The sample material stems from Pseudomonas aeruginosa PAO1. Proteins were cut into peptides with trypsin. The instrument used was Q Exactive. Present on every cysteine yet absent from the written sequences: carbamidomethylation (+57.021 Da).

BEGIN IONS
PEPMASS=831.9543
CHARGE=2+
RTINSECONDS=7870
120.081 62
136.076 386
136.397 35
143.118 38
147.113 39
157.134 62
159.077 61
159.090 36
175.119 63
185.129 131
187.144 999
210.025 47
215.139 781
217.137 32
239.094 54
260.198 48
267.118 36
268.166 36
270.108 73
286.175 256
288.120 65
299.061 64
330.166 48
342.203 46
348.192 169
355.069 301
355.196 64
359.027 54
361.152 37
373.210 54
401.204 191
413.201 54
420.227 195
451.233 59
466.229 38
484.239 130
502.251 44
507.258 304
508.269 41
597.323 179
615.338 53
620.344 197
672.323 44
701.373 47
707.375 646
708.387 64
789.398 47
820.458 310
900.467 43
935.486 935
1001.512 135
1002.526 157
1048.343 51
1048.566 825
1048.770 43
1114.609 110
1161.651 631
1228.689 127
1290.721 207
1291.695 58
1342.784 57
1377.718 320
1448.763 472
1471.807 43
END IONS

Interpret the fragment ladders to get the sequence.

From precursor m/z 831.9543 and charge 2+, the neutral mass comes to 1661.894 Da.

y series read C-terminus first; origin at water plus a proton (19.018):
y1 147.113: +128.095 = K
y2 260.198: +113.085 = L/I
y3 420.227: +160.029 = C(+57.02)
y4 507.258: +87.031 = S
y5 620.344: +113.086 = L/I
y6 707.375: +87.031 = S
y7 820.458: +113.083 = L/I
y8 935.486: +115.028 = D
y9 1048.566: +113.080 = L/I
y10 1161.651: +113.085 = L/I
y12 1377.718: +216.067 = a gap that may be D + T, or E + S (this step gives no order)
y13 1448.763: +71.045 = A
Subtracting the last y ion from MH+: 214.14 = a gap that may be L/I + T (this step gives no order)

The b series is read from the N-terminus and starts from a proton (1.007):
b2 215.139: +214.132 = a gap that may be L/I + T (this step gives no order)
b3 286.175: +71.036 = A
b4 373.210: +87.035 = S
b5 502.251: +129.041 = E
b6 615.338: +113.087 = L/I

Putting the steps together: [gap 214.132]ASELLDLSLSCLK. This is not a full sequence. L stands for leucine or isoleucine, which have the same mass.

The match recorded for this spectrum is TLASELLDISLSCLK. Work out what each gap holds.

214.132 = TL (calculated 214.132)
Total: 1661.891 Da calculated, 1661.894 Da from the precursor.

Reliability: confident, 99%
Annotation: y1 = 147.113, y2 = 260.198, y3 = 420.227, y4 = 507.258, y5 = 620.344, y6 = 707.375, y7 = 820.458, y8 = 935.486, y9 = 1048.566, y10 = 1161.651, y12 = 1377.718, y13 = 1448.763, b2 = 215.139, b3 = 286.175, b4 = 373.210, b5 = 502.251, b6 = 615.338, b3-H2O = 268.166, b4-H2O = 355.196, b5-H2O = 484.239, b6-H2O = 597.323, a2 = 187.144, int LA-CO = 157.134, int AS = 159.077, int LA = 185.129, int ASE-H2O = 270.108, int ASE = 288.120, int SEL = 330.166, int LLD = 342.203, int LSC = 361.152, int LASE = 401.204